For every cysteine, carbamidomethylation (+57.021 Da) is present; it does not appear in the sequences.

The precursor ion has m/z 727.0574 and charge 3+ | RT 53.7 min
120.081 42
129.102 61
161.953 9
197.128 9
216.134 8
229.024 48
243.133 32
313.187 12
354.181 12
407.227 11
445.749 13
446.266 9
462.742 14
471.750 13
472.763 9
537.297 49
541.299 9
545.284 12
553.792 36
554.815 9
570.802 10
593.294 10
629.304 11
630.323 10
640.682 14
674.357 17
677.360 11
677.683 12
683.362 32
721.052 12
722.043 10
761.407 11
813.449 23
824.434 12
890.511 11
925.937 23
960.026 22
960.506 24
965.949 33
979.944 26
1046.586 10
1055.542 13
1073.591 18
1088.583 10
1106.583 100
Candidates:
1. KIRYESLTDPSKLDSGKEL (90%)
Modifications: none | Formula: C95H159N25O33 | Theoretical neutral mass: 2178.1532 Da | Precursor error: -1.3 ppm | Share of listed intensity explained: 42% | Cleavages seen: 5 of 18 | Neutral mass: 2178.150 Da | Order not fixed by the main ion series: K1-L7, T8-D9, P10-K12, L13-S15, G16-K17, E18-L19
Ion assignments: 1106.583 -> b9, 537.297 -> y10^2, 553.792 -> b9^2, 243.133 -> y2-18, 960.506 -> y17-18^2, 960.026 -> b17^2, 1073.591 -> y10, 445.749 -> b7^2, 545.284 -> b9-17^2, 721.052 -> precursor-18^3, 313.187 -> internal PSK, 890.511 -> b7, 761.407 -> y7, 1088.583 -> b9-18, 446.266 -> y4, 541.299 -> internal PSKLD

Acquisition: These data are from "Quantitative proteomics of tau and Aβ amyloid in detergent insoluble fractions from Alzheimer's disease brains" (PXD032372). Sample species: Homo sapiens. Sarkosyl-insoluble pellets from frontal cortex of Alzheimer's disease brains were analysed by quantitative proteomics to measure amyloid-beta and tau peptides and their modifications. All runs are from AD brains; there is no control group. Digestion enzyme: Lys-N. Spectra from Orbitrap Eclipse, fragmentation method HCD.